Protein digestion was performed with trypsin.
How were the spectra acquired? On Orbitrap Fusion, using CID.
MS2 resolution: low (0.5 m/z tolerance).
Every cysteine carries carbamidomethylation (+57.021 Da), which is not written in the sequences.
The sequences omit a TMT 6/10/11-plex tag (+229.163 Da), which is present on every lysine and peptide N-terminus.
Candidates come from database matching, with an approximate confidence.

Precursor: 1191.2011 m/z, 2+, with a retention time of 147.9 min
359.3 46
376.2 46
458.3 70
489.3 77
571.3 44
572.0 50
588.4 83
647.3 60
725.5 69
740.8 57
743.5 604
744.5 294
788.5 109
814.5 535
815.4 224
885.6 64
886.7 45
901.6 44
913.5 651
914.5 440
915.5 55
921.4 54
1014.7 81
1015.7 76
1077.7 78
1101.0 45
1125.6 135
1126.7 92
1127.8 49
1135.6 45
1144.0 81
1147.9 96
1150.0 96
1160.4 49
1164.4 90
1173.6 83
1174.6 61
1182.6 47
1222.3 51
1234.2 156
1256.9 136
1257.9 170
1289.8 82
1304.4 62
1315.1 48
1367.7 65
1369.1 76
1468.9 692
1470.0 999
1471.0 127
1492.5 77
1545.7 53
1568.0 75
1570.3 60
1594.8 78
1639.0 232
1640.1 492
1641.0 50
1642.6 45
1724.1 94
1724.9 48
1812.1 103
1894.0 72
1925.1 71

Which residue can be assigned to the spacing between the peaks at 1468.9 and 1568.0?
For a gap of 99.1, the match is valine (V), with residue mass 99.1.

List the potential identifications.
EVLGDAVPDEILIEAVLK (very high, 99%)

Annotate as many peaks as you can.
376.2: y1
458.3: b2
489.3: y2
571.3: b3
588.4: y3
725.5: b5-H2O
743.5: b5
744.5: b5 iso1
788.5: y5
814.5: b6
815.4: b6 iso1
885.6: a7
901.6: y6
913.5: b7
914.5: b7 iso1
1014.7: y7
1125.6: b9
1126.7: b9 iso1
1127.8: y8
1256.9: y9
1367.7: b11
1468.9: y11
1568.0: y12
1639.0: y13